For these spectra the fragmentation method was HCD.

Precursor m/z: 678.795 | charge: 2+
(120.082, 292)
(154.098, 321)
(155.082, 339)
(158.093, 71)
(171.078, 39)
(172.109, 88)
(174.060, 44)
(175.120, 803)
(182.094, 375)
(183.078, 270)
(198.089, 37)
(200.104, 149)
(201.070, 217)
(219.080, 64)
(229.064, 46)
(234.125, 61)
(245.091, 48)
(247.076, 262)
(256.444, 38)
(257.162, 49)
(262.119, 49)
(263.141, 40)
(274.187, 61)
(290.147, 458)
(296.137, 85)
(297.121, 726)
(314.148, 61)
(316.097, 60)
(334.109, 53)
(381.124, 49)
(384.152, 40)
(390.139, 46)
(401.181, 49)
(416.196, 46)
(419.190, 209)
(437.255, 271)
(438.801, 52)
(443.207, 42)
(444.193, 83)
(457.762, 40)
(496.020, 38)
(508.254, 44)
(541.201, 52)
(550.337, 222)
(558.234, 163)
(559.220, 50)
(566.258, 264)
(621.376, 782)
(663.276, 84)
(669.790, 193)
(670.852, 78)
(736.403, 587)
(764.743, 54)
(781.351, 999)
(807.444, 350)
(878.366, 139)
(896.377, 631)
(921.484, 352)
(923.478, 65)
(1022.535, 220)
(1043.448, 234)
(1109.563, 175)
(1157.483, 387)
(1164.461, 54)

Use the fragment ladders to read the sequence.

The precursor sits at m/z 678.795 with charge 2+, so the neutral mass is 1355.575 Da.

Reading from the C-terminal end, the y series starts at water plus a proton (19.018):
y1 175.120: +156.102 = R
y2 290.147: +115.027 = D
y3 419.190: +129.043 = E
y4 566.258: +147.068 = F
y6 781.351: +215.093 = a gap that fits N + T, or Q + S (order open)
y7 896.377: +115.026 = D
y8 1043.448: +147.071 = F
y9 1157.483: +114.035 = N
Final y -> MH+: 199.10 = a gap that fits A + Q (order open)

b ions in order from the N-terminus, measured from a proton (1.007):
b2 200.104: +199.097 = a gap that fits A + Q (order open)
b3 314.148: +114.044 = N

Sequence with mass gaps: (199.097 Da)NFD(215.093 Da)FEDR.

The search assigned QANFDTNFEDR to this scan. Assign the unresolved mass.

199.097: QA, 199.096 by calculation
215.093: TN, 215.091 by calculation
The peptide's calculated mass is 1355.574 Da.

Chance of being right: 99%
Fragment assignments:
175.120: y1
290.147: y2
419.190: y3
566.258: y4
781.351: y6
896.377: y7
1043.448: y8
1157.483: y9
200.104: b2
314.148: b3
158.093: y1-NH3
401.181: y3-H2O
663.276: y5-NH3
878.366: y7-H2O
182.094: b2-H2O
183.078: b2-NH3
296.137: b3-H2O
297.121: b3-NH3
443.207: b4-H2O
444.193: b4-NH3
558.234: b5-H2O
559.220: b5-NH3
1164.461: b10-H2O
172.109: a2
669.790: precursor-H2O^2
234.125: internal NF-CO
262.119: internal NF
120.082: immonium F